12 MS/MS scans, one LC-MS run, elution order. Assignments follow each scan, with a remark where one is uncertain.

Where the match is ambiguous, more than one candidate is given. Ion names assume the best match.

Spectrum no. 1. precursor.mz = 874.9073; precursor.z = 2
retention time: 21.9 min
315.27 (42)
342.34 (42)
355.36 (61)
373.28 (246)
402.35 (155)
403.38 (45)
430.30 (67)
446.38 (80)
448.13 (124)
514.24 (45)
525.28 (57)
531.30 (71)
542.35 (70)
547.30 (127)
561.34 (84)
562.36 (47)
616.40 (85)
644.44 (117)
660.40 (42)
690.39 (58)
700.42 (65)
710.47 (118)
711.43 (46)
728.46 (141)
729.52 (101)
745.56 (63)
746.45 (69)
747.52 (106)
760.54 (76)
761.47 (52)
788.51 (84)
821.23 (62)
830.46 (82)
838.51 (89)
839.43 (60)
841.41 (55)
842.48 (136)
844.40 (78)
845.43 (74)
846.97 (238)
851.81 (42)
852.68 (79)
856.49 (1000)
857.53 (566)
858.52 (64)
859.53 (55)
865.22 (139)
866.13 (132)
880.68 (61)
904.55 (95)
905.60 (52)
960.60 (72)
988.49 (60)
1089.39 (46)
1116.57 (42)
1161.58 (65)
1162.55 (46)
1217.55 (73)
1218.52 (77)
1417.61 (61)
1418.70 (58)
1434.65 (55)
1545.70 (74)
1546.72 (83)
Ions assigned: nothing assigned
Candidate: unassigned

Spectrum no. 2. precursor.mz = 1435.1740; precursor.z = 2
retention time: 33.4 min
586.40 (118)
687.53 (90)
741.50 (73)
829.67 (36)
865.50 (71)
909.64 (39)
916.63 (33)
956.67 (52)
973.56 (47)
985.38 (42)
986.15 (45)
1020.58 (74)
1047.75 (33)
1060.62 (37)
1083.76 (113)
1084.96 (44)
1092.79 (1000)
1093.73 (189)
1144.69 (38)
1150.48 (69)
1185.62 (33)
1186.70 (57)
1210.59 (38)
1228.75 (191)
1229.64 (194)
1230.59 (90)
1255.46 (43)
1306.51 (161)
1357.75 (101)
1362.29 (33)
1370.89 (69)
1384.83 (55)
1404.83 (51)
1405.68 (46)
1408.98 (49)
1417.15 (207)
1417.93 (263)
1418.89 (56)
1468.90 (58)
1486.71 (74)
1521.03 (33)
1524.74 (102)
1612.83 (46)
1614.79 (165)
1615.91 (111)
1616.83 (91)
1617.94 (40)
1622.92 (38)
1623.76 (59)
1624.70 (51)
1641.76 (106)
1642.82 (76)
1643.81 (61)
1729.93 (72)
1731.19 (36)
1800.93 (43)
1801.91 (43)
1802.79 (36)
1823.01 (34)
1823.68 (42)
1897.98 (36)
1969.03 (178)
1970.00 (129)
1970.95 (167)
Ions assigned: 586.40 y(6) | 687.53 y(7) | 916.63 y(10) | 973.56 y(11) | 1060.62 y(12) | 1228.75 y(14) | 1357.75 y(15) | 1486.71 y(16) | 1614.79 y(17) | 1729.93 y(18) | 865.50 y(18)^2+ | 1800.93 y(19) | 1969.03 y(21) | 1020.58 y(22)^2+ | 1092.79 y(24)^2+ | 1185.62 y(26)^2+ | 1306.51 y(28)^2+ | 1370.89 y(29)^2+ | 1641.76 b(16) | 741.50 y(8)-NH3 | 1210.59 y(14)-H2O | 1468.90 y(16)-H2O | 1623.76 b(16)-H2O | 1083.76 y(24)-H2O^2+ or b(23)-NH3^2+ | 1615.91 y(17) 13C | 1642.82 b(16) 13C | 1801.91 y(19) 13C | 1970.00 y(21) 13C
Candidate: EELQAN[+0.9840]GSAPAADKEEPASGSAATPAAAEK
Match confidence: 0.98
Competing matches: none close
Chemical formula: C118H189N33O50 | Theoretical neutral mass: 2868.3261 Da

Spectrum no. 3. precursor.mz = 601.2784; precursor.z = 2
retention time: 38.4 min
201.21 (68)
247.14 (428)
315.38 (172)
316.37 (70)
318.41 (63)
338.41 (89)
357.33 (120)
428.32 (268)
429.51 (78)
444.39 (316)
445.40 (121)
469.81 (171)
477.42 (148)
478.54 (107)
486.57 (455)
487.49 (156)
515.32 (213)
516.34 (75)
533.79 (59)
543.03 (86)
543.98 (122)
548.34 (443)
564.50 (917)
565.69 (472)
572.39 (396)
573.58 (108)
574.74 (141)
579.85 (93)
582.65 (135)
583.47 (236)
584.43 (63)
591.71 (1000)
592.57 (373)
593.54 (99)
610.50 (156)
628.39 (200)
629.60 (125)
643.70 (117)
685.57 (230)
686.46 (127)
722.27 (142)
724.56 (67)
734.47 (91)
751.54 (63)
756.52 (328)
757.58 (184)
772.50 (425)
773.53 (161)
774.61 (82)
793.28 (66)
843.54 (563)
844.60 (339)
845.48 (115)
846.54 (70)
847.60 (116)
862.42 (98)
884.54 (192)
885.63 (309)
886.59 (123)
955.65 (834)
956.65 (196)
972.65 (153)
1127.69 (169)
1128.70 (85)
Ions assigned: 572.39 y(6) | 444.39 b(4) | 515.32 y(5) or b(5) | 686.46 y(8) or b(8) | 591.71 precursor-H2O^2+ | 445.40 b(4) 13C | 573.58 y(6) 13C
Candidate: ADKEAGGGDAGPR as its M+1 isotope
Match confidence: 0.90
Competing matches: none close
Chemical formula: C47H77N17O20 | Theoretical neutral mass: 1199.5531 Da

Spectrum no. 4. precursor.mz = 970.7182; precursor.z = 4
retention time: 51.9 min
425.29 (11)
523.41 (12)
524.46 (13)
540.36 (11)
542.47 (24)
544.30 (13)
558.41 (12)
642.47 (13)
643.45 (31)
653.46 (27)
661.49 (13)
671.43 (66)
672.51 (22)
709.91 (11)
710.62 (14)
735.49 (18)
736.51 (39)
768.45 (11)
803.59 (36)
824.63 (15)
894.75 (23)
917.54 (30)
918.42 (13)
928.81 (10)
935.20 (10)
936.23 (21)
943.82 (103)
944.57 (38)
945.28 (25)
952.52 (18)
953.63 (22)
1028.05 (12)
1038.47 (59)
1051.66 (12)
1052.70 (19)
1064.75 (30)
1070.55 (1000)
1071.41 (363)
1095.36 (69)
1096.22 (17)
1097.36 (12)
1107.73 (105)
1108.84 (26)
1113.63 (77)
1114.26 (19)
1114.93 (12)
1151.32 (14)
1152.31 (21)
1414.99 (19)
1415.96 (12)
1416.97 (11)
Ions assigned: 1095.36 y(21)^2+ | 943.82 y(28)^3+ | 1070.55 y(32)^3+ | 542.47 b(5) | 671.43 b(6) | 653.46 b(6)-H2O | 643.45 a(6) | 672.51 b(6) 13C
Candidate: LLDSLEPPGEPGPSTSIPENDTVDGREEKPAASDSSGK as its M+1 isotope
Match confidence: 0.30
Competing matches: LLDSLEPPGEPGPSTSIPEN[+0.9840]DTVDGREEKPAASDSSGK 0.10; other 0.60

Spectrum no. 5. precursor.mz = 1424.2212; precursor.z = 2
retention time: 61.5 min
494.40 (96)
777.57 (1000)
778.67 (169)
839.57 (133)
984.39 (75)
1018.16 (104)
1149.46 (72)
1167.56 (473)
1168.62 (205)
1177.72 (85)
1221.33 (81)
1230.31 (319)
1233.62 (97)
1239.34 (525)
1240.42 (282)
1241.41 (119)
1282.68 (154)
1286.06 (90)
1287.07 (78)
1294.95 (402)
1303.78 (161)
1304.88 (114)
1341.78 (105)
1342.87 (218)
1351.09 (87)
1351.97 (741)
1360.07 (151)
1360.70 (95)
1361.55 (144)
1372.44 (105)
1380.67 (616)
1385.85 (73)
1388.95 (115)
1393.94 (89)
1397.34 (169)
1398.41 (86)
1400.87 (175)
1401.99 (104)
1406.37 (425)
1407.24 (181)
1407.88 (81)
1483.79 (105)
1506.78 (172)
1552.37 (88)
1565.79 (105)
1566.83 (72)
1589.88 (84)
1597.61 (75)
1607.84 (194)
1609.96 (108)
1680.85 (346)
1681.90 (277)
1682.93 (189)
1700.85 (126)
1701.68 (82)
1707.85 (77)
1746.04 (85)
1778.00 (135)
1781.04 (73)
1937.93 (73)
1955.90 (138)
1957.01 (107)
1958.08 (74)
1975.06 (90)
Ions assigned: 494.40 y(4) | 777.57 y(7) | 1167.56 y(11) | 1282.68 y(12) | 1506.78 y(14) | 1607.84 y(15) | 1778.00 y(17) | 1239.34 y(24)^2+ | 1303.78 y(25)^2+ | 839.57 b(7) | 1341.78 b(13) | 1565.79 b(15) | 1680.85 b(16) | 1955.90 b(19) | 1177.72 b(23)^2+ | 1221.33 b(24)^2+ | 1589.88 y(15)-H2O | 1230.31 y(24)-H2O^2+ | 1937.93 b(19)-H2O | 1294.95 b(25)^2+ or y(25)-H2O^2+ | 778.67 y(7) 13C | 1168.62 y(11) 13C | 1566.83 b(15) 13C | 1681.90 b(16) 13C | 1957.01 b(19) 13C
Candidate: KIEPELEGSSAVTSHDSSTN[+0.9840]GLISFIK
Match confidence: 0.95
Competing matches: none close
Chemical formula: C123H199N31O46 | Theoretical neutral mass: 2846.4185 Da

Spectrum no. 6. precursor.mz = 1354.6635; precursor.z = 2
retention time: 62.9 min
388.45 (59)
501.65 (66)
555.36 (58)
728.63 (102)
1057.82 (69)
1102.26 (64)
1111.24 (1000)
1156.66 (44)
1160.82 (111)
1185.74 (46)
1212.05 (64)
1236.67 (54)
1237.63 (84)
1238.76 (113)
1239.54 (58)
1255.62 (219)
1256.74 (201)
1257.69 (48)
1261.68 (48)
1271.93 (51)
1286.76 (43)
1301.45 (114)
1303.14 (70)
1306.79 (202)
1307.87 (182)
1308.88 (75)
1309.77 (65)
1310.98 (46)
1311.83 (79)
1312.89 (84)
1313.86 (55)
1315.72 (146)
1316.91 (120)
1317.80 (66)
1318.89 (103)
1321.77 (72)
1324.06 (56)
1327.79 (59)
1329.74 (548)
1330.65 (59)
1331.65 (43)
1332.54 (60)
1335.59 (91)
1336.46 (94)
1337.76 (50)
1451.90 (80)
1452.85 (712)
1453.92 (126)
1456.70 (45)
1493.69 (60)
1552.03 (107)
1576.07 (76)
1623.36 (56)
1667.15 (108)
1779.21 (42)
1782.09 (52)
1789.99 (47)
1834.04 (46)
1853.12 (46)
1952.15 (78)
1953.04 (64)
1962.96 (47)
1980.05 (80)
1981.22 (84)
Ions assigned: 501.65 y(5) | 728.63 y(7) | 1057.82 y(10) | 1185.74 y(11) | 1452.85 y(14) | 1552.03 y(15) | 1667.15 y(16) | 1782.09 y(17) | 1853.12 y(18) | 1111.24 y(22)^2+ | 1160.82 y(23)^2+ | 1261.68 y(25)^2+ | 1318.89 y(26)^2+ | 1156.66 b(12) | 1255.62 b(13) | 1451.90 b(15) | 1980.05 b(20) | 1337.76 y(13)-H2O | 1237.63 b(13)-H2O | 1335.59 b(14)-NH3 | 1962.96 b(20)-NH3 | 1238.76 y(12)-H2O or b(13)-NH3 | 1336.46 b(14)-NH3 13C | 1453.92 y(14) 13C | 1981.22 b(20) 13C
Candidate: ANSDVPGDVADDVPVAQETVQVIPGSK as its M+1 isotope
Match confidence: 0.90
Competing matches: none close
Chemical formula: C115H187N31O44 | Theoretical neutral mass: 2706.3348 Da

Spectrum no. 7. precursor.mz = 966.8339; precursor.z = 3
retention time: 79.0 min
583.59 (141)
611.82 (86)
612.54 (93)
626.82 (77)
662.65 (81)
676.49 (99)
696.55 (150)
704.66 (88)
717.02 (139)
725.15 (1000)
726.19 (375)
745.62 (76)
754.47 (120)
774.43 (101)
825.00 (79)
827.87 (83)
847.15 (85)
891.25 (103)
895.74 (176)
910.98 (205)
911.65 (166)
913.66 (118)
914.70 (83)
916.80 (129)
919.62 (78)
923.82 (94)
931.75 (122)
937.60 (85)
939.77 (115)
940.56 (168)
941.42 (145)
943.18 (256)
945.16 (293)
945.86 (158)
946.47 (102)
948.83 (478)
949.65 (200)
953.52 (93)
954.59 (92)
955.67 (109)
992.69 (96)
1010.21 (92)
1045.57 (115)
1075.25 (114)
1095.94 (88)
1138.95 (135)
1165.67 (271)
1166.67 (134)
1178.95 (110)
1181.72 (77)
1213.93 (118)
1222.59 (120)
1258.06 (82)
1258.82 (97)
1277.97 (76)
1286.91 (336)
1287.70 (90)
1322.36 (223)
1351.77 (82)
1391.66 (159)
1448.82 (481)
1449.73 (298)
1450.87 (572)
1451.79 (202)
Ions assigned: 1222.59 y(11) | 611.82 y(11)^2+ | 1448.82 y(13) | 725.15 y(13)^2+ | 1258.06 y(23)^2+ | 1286.91 y(24)^2+ | 1322.36 y(25)^2+ | 919.62 y(26)^3+ | 626.82 b(13)^2+ | 1450.87 b(15) | 717.02 b(15)-H2O^2+ | 676.49 b(14)^2+ or y(12)^2+ | 1351.77 b(14) or y(12) | 1449.73 y(13) 13C | 1451.79 b(15) 13C
Candidate: AALAGGTTMIIDHVVPEPGSSLLTSFE[+57.0215]K
Match confidence: 0.30
Competing matches: AALAGGTTMIIDHVVPE[+57.0215]PGSSLLTSFEK 0.05; other 0.65
The doubt is over which residue is modified.

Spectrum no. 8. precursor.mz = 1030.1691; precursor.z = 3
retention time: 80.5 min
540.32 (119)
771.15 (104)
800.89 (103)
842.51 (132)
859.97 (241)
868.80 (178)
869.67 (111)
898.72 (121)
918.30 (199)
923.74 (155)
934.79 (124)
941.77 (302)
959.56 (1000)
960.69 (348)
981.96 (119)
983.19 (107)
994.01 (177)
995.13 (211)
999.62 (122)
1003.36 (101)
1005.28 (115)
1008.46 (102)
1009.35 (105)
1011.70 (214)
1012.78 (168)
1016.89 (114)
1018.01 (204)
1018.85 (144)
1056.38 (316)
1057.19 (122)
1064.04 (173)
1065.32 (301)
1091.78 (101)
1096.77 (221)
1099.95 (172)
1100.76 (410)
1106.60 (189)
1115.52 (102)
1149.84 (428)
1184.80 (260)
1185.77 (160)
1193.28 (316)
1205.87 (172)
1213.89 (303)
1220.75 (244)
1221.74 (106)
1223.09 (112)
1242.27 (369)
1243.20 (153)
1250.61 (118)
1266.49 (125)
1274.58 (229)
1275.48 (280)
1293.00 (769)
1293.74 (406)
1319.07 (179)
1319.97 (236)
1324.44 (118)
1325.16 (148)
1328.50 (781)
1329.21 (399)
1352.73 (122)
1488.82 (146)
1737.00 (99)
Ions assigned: 959.56 y(8) | 1106.60 y(9) | 1352.73 y(11) | 800.89 y(13)^2+ | 999.62 y(17)^2+ | 1064.04 y(18)^2+ | 1193.28 y(21)^2+ | 540.32 b(5) | 1488.82 b(14) | 1737.00 b(16) | 868.80 b(16)^2+ | 934.79 b(17)^2+ | 1065.32 b(19)^2+ | 1274.58 b(12)-H2O | 859.97 b(16)-H2O^2+ | 1056.38 b(19)-H2O^2+ | 1275.48 y(22)^2+ or b(12)-NH3 | 960.69 y(8) 13C
Candidate: ELVVVYGTTENSPVTFMN[+0.9840]FPEDTLEQK
Match confidence: 0.70
Competing matches: ELVVVYGTTENSPVTFMNFPEDTLEQK as its M+1 isotope 0.10; other 0.20

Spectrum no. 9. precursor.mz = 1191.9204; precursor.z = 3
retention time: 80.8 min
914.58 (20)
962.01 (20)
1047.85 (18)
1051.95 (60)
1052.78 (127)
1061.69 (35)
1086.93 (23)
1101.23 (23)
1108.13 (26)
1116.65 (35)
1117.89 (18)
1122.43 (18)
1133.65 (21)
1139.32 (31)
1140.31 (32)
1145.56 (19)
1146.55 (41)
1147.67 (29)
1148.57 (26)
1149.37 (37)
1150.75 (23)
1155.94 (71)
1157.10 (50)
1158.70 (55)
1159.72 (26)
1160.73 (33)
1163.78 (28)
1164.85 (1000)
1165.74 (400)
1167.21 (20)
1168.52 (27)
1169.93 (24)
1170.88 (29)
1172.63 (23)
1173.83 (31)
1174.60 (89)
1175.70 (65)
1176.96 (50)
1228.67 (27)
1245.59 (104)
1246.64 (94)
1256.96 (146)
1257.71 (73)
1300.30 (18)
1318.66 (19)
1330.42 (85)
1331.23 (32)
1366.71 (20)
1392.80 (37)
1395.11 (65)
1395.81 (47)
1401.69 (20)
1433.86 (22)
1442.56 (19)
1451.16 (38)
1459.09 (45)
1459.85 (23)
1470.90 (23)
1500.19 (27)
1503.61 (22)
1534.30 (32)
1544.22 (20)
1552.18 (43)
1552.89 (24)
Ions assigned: 1168.52 y(10) | 1392.80 y(12) | 1052.78 y(19)^2+ | 1164.85 y(22)^2+ | 1256.96 y(24)^2+ | 1330.42 y(25)^2+ | 1061.69 b(8) | 1174.60 b(9) | 1245.59 b(10) | 1470.90 b(13) | 1175.70 b(9) 13C | 1246.64 b(10) 13C
Candidate: VEEIWQEFLAPGAPSAIN[+0.9840]LDSHSYEITSQNVK
Match confidence: 0.55
Competing matches: VEEIWQEFLAPGAPSAINLDSHSYEITSQN[+0.9840]VK 0.15; VEEIWQEFLAPGAPSAINLDSHSYEITSQ[+0.9840]NVK 0.05; other 0.25
The doubt is over which residue is modified.

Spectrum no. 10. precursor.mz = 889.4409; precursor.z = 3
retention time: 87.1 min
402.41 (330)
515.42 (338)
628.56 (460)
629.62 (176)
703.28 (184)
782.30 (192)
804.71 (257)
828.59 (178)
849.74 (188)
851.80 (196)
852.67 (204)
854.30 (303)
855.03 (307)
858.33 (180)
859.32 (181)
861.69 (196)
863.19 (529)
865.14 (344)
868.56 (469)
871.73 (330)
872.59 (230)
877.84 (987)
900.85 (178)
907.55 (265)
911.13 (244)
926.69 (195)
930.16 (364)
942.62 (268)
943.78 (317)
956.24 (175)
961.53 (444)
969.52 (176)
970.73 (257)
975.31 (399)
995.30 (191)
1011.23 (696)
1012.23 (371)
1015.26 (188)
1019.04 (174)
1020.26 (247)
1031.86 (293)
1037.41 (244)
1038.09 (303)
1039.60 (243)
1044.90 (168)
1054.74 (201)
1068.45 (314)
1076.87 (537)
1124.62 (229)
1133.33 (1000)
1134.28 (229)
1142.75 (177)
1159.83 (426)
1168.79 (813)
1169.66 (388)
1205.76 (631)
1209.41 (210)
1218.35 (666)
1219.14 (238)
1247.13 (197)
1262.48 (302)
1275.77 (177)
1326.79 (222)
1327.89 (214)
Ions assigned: 402.41 y(4) | 515.42 y(5) | 628.56 y(6) | 828.59 y(8) | 942.62 y(9) | 1275.77 y(12) | 1262.48 b(12) | 863.19 b(16)^2+ | 970.73 b(18)^2+ | 1020.26 b(19)^2+ | 1076.87 b(20)^2+ | 1133.33 b(21)^2+ | 1168.79 b(22)^2+ | 1218.35 b(23)^2+ | 911.13 b(17)-H2O^2+ | 961.53 b(18)-H2O^2+ | 1011.23 b(19)-H2O^2+ | 1159.83 b(22)-H2O^2+ | 1209.41 b(23)-H2O^2+ | 703.28 b(7) or y(13)^2+ | 629.62 y(6) 13C
Candidate: VTAQSTN[+0.9840]SEETIEGEFNTVLLAVGR
Match confidence: 0.70
Competing matches: VTAQ[+0.9840]STNSEETIEGEFNTVLLAVGR 0.10; VTAQSTNSEETIEGEFN[+0.9840]TVLLAVGR 0.05; other 0.15
The doubt is over which residue is modified.

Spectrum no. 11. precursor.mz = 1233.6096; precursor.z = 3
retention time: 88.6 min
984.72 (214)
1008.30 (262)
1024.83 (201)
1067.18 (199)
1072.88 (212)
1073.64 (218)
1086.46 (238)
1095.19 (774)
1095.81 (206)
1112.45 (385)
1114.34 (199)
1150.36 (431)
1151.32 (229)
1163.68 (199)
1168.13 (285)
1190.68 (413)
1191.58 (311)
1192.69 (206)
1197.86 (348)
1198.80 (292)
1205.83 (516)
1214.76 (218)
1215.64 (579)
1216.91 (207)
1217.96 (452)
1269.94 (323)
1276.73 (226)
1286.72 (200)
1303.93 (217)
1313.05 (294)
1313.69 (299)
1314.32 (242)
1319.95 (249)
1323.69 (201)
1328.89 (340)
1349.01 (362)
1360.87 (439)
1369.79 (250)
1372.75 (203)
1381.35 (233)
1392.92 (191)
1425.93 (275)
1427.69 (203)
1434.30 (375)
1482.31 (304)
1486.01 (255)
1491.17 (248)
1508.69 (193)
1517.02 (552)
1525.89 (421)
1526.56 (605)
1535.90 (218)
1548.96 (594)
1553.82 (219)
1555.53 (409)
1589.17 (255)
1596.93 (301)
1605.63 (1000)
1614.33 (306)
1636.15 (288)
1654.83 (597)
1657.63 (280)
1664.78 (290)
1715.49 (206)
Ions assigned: 1163.68 y(10) | 1276.73 y(11) | 1112.45 y(19)^2+ | 1205.83 y(20)^2+ | 1269.94 y(21)^2+ | 1313.69 y(22)^2+ | 1434.30 y(24)^2+ | 1491.17 y(25)^2+ | 1548.96 y(26)^2+ | 1605.63 y(27)^2+ | 1073.64 b(9) | 1589.17 b(27)^2+ | 1323.69 b(22)-H2O^2+
Candidate: YLIVNDNQISEWSFIN[+0.9840]ELDKLQSLQALSC[+57.0215]TR
Match confidence: 0.65
Competing matches: YLIVNDNQISEWSFINELDKLQ[+0.9840]SLQALSC[+57.0215]TR 0.10; YLIVNDNQISEWSFINELDKLQSLQ[+0.9840]ALSC[+57.0215]TR 0.05; other 0.20
The doubt is over which residue is modified.

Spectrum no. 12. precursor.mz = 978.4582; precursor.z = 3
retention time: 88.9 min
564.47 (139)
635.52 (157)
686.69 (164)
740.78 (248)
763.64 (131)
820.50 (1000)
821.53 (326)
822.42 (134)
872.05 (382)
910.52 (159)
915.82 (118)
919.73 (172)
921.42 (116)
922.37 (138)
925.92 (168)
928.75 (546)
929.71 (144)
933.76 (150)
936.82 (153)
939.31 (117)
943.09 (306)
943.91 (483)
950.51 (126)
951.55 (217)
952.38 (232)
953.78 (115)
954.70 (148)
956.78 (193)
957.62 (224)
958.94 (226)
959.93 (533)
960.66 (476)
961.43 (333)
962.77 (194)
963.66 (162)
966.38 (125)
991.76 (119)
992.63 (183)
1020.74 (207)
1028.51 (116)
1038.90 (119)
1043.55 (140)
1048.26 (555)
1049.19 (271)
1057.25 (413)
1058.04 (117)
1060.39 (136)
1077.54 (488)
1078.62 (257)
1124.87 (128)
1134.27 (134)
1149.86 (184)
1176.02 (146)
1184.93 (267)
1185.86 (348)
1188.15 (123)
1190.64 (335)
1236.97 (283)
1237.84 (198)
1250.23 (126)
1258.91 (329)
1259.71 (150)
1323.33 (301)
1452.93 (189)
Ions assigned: 564.47 y(4) | 635.52 y(5) | 820.50 y(7) | 1077.54 y(10) | 1190.64 y(11) | 954.70 y(25)^3+ | 872.05 b(15)^2+ | 928.75 b(16)^2+ | 956.78 b(17)^2+ | 1057.25 b(19)^2+ | 1149.86 b(21)^2+ | 1184.93 b(22)^2+ | 1258.91 b(23)^2+ | 1323.33 b(24)^2+ | 1176.02 b(22)-H2O^2+ | 821.53 y(7) 13C | 1078.62 y(10) 13C
Candidate: AC[+57.0215]HILEC[+57.0215]C[+57.0215]DGLAQDVIGSIGQAFELR as its M+1 isotope
Match confidence: 0.55
Competing matches: AC[+57.0215]HILEC[+57.0215]C[+57.0215]DGLAQ[+0.9840]DVIGSIGQAFELR 0.30; other 0.15
The extra dalton could be deamidation or an isotope peak.

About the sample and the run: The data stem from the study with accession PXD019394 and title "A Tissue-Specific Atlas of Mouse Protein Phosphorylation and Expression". Material from Mus musculus was analysed. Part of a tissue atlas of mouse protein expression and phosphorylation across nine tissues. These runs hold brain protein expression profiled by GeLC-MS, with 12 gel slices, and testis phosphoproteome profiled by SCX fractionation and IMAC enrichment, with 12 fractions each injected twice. Sample conditions: run type: fraction series; material: brain; extract: whole proteome, in-gel tryptic digest; fraction: 7. The peptides result from digestion with trypsin. The instrument was LTQ Orbitrap, and the fragmentation method was CID. Low-resolution MS/MS; allow 0.5 m/z on fragment masses.